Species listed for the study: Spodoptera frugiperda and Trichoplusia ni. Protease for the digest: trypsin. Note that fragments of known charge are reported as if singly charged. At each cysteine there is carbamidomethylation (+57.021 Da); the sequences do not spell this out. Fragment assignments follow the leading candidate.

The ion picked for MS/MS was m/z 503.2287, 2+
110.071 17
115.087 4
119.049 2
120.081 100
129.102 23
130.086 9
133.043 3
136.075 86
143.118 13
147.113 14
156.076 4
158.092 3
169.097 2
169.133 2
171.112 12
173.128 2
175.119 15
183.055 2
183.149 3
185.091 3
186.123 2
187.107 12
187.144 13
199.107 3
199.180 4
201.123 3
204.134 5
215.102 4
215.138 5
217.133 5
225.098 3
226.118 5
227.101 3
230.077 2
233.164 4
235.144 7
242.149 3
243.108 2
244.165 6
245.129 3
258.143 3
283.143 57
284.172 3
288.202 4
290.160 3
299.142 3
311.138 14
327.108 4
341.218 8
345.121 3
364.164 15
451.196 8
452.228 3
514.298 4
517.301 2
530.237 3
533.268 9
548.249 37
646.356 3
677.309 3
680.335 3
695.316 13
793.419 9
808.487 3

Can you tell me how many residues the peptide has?
8 residues in total.

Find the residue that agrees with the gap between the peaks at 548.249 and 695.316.
Taking the difference yields 147.067, in agreement with phenylalanine (F), residue mass 147.068.

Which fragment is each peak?
147.113 -> y1 +K; 204.134 -> y2 +G; 364.164 -> y3 +C; 451.196 -> y4 +S; 548.249 -> y5 +P; 695.316 -> y6 +F; 311.138 -> b2 +FY; 129.102 -> y1-H2O; 130.086 -> y1-NH3; 186.123 -> y2-H2O; 187.107 -> y2-NH3; 530.237 -> y5-H2O; 677.309 -> y6-H2O; 283.143 -> a2; 185.091 -> int PS; 217.133 -> int FP-CO; 245.129 -> int FP; 345.121 -> int PSC; 120.081 -> imm F; 133.043 -> imm C(cam); 136.075 -> imm Y

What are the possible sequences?
1) FYFPSCGK (confidence 0.99)